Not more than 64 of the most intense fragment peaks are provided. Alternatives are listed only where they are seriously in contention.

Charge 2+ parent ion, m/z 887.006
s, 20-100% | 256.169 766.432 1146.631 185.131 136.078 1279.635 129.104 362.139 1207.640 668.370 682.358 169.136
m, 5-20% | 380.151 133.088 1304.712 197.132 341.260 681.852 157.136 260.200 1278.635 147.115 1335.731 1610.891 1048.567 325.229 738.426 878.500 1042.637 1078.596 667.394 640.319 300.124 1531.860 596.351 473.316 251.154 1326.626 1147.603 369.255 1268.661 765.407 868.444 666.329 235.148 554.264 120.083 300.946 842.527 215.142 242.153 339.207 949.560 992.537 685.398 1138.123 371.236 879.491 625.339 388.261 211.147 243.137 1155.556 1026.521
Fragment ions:
147.12	y1
260.20	y2
388.26	y3
1078.60	y9
1207.64	y10
1335.73	y11
668.37	y11^2+
1531.86	y13
766.43	y13^2+
242.15	b3
339.21	b4
129.10	y1-H2O
371.24	y3-NH3
325.23	internal PVK
120.08	immonium F
Interpretation: AGIPVKEEAFTLEQLK
Probability correct: 0.99
Modified residues: none; Precursor neutral mass: 1771.997 Da; Stretches of unproven order: A1-I3, E8-E13

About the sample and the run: Conditions of this sample: material: bacterial cells; medium: meat simulation medium; time: exponential growth phase. The sample was digested using trypsin. Fragment spectra were generated by HCD and measured on Q Exactive HF-X.